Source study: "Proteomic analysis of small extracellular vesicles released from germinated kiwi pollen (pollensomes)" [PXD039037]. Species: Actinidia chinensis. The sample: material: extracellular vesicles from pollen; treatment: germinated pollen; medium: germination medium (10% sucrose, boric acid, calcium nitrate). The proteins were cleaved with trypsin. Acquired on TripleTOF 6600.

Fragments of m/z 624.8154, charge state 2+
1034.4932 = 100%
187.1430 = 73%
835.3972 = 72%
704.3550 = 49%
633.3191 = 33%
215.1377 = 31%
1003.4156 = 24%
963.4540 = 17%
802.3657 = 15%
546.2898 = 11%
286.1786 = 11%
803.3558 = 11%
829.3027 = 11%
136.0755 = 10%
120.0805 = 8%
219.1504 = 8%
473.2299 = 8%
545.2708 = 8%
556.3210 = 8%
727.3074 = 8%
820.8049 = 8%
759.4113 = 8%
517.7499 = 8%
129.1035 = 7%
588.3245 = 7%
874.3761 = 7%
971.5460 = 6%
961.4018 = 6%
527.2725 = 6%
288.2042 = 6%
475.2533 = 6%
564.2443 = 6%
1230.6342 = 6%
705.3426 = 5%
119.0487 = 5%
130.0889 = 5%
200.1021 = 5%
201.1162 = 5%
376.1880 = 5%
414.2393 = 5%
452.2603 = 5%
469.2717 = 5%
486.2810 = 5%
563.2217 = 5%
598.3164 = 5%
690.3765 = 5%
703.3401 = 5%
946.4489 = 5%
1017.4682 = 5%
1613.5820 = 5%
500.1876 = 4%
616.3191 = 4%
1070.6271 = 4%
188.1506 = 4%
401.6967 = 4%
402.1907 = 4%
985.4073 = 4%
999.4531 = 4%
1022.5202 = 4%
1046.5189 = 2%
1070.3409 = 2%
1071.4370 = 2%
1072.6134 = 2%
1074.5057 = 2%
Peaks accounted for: 187.14 [a2], 200.10 [internal AQ], 215.14 [b2], 286.18 [b3], 288.20 [y2], 414.24 [b4], 473.23 [y8-H2O^2], 517.75 [y9^2], 527.27 [b5-H2O], 545.27 [b5], 546.29 [y4], 616.32 [b6], 633.32 [y5], 703.34 [b7], 704.36 [y6], 835.40 [y7], 963.45 [y8], 1017.47 [y9-NH3], 1034.49 [y9], 1046.52 [a10], 1074.51 [b10]
Possible identities: {"TLAQMASEELR": "99%"}
PTMs: none
Share of listed intensity explained: 63%
Backbone bonds with an ion: 8 of 10
Protein match: Protein WEAK CHLOROPLAST MOVEMENT UNDER BLUE LIGHT 1 like (CEY00_Acc23735, A0A2R6Q035)
Protein's organism: Actinidia chinensis
Measured neutral mass: 1247.616 Da
Order not shown by the fragments: T1-L2